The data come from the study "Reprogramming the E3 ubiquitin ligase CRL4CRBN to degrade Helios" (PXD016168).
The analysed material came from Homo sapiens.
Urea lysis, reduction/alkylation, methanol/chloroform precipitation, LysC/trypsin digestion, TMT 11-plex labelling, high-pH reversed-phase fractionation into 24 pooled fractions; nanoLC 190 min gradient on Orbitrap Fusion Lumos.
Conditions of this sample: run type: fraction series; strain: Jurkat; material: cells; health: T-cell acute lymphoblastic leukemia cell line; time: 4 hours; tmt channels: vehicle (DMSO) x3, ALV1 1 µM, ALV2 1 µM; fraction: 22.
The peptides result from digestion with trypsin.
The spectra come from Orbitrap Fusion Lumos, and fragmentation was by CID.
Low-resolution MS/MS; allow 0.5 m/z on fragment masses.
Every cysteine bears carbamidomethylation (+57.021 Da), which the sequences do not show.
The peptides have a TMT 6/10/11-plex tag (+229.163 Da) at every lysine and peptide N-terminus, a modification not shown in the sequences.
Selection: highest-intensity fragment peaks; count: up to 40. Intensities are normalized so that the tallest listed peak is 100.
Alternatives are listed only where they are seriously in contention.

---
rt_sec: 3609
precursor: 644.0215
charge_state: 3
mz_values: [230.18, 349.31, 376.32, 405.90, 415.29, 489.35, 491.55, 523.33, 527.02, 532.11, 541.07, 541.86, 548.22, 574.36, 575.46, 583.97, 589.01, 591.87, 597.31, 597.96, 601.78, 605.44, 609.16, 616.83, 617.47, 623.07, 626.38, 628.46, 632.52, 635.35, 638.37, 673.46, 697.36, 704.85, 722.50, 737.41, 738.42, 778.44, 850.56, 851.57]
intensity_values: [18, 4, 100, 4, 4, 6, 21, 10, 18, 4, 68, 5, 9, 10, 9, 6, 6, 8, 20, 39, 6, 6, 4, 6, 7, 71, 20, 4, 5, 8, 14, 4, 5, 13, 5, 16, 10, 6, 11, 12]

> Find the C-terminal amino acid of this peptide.
That is lysine (K).

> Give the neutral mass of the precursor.
By the relation M = (m/z − 1.00728) × 3, M is 1929.043 Da.

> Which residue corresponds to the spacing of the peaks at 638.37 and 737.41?
The spacing of 99.04 matches valine (V), whose residue mass is 99.07.

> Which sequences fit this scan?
{"ENSHLGNVLVDM(ox)K": "99%"}

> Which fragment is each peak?
* 349.31 = b4(2+)
* 376.32 = y1
* 405.90 = b5(2+)
* 491.55 = b7(2+)
* 523.33 = y2
* 541.07 = b8(2+)
* 597.31 = b9(2+)
* 617.47 = y9(2+)
* 638.37 = y3
* 697.36 = b4
* 704.85 = b11(2+)
* 737.41 = y4
* 738.42 = y4 iso1
* 850.56 = y5

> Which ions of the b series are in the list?
b4, b5, b7, b8, b9 and b11.

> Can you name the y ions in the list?
y1, y2, y3, y4, y5 and y9.